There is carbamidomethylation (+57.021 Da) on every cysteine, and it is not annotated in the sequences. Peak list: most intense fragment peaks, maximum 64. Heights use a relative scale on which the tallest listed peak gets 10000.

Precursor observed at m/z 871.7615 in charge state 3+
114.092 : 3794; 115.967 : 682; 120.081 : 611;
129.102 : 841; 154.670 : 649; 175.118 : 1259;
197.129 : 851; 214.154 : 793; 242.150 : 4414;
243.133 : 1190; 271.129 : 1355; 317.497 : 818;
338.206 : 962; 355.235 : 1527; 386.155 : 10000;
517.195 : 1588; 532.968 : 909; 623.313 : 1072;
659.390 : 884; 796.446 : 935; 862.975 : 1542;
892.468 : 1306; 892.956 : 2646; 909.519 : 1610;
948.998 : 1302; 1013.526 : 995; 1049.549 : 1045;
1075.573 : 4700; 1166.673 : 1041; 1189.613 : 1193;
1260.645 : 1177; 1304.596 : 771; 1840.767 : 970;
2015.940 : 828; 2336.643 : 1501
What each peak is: 386.16 = b3; 114.09 = a1; 909.52 = y7; 517.20 = b4; 271.13 = b2; 892.47 = y15++; 949.00 = y16++; 175.12 = y1; 243.13 = a2; 1166.67 = y10; 1013.53 = y17++; 796.45 = y6; 659.39 = y5
Candidate: (+42.01)-VEDMAELTCLNEASVLHNLKER
Posterior probability: 85%
PTMs: acetylation on the N-terminus
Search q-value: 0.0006
Stretches of unproven order: V1-E2, T8-E12, A13-V15, N18-E21

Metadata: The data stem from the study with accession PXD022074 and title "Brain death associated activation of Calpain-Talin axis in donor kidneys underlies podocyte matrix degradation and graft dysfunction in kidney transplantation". The sample is from Homo sapiens. Experimental condition: run type: fraction series; material: kidney cortex biopsy, pooled; fraction: gel slice 05. Peptides were generated by digestion with trypsin. MS/MS acquired on Q Exactive HF.